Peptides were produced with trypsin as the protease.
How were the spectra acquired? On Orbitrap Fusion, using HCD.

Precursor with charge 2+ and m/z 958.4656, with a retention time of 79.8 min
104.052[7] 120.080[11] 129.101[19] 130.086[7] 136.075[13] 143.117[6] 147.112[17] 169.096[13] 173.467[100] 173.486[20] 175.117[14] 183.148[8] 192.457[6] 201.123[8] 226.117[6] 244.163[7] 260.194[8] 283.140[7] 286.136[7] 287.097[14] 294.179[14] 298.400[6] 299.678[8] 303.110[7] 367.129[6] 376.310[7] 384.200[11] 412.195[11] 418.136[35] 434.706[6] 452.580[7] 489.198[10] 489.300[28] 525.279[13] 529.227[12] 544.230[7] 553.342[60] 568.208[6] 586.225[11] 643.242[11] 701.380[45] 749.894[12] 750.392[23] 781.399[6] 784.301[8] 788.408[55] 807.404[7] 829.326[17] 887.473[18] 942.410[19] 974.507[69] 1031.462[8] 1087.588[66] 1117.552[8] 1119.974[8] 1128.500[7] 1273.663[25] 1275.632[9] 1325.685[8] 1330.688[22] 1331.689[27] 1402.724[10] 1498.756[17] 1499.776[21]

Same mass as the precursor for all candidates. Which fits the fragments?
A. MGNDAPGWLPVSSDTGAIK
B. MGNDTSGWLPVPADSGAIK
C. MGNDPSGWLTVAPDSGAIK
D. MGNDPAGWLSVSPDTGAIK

MGNDPAGWLSVSPDTGAIK, choice D. Ion matches (b and y): 15 for A, 6 for B, 7 for C and 19 for D.

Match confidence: firm
Ions assigned: 147.112 (y1); 260.194 (y2); 489.300 (y5); 701.380 (y7); 788.408 (y8); 887.473 (y9); 974.507 (y10); 1087.588 (y11); 1273.663 (y12); 1330.688 (y13); 1498.756 (y15); 749.894 (y15(2+)); 807.404 (y16(2+)); 303.110 (b3); 418.136 (b4); 586.225 (b6); 643.242 (b7); 829.326 (b8); 942.410 (b9); 1128.500 (b11); 129.101 (y1-18); 130.086 (y1-17); 568.208 (b6-18); 169.096 (int. PA); 201.123 (int. LS); 226.117 (int. PAG); 287.097 (int. GND); 412.195 (int. PAGW); 525.279 (int. PAGWL); 104.052 (imm M); 1331.689 (y13 isotope)